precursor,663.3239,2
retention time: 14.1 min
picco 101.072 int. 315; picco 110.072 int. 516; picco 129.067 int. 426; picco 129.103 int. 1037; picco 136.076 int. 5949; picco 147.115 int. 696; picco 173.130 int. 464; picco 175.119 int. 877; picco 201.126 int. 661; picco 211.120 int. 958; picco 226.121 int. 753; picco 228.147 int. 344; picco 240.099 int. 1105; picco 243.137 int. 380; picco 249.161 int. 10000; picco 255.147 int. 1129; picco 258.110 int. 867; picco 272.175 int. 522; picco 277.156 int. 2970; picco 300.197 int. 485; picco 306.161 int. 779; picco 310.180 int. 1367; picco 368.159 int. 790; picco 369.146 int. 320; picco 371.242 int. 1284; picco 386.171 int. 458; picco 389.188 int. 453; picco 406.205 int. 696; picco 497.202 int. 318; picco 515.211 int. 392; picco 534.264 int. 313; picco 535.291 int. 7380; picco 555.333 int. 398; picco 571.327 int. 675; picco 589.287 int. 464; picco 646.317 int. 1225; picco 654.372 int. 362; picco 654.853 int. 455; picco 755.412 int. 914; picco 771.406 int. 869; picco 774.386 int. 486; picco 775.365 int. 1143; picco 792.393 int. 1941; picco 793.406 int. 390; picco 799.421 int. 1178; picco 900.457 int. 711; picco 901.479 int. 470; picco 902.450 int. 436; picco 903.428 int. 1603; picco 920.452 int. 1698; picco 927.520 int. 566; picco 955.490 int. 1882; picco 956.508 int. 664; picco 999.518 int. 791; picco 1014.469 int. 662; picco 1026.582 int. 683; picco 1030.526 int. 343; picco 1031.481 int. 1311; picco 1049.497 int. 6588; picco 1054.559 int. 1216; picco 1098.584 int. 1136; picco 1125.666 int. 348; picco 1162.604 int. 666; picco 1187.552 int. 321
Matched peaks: a2 249.161, y4 535.291, y8 1049.497, immonium Y 136.076, b2 277.156, y6 792.393, y7 920.452, y7-17 903.428, y2 310.180, y8-18 1031.481, y5-18 646.317, y6-17 775.365, int. EQ-18 240.099, y1-18 129.103, int. EQ 258.110, int. EQQ-18 368.159, int. PQ 226.121, b3 406.205, y1 147.115, y6-18 774.386, int. EQQ 386.171, int. PQY 389.188, y7-18 902.450, int. EQQE 515.211, int. IE 243.137, immonium Q 101.072, b4 534.264
Assignment: YIEQQEPQYK
Reliability: 99%
Close rivals: none
Modifications: none; Mass error: +2.5 ppm; Observed mass: 1324.633 Da; Order taken from the database: Y1-I2, Q5-E6, P7-Q8

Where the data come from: Sample origin: Desulfofundulus sp. TPOSR. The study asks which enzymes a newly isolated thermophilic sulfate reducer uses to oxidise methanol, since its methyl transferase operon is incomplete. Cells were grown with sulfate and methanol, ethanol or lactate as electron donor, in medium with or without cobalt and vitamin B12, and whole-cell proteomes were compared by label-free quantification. Sample conditions: strain: TPOSR (DSM 110707); genome: GCF_011393055.1; material: cells; treatment: methanol (20 mM) as electron donor; time: mid-exponential phase. Digest: trypsin. Fragmentation by HCD; spectra measured on Orbitrap Exploris 480.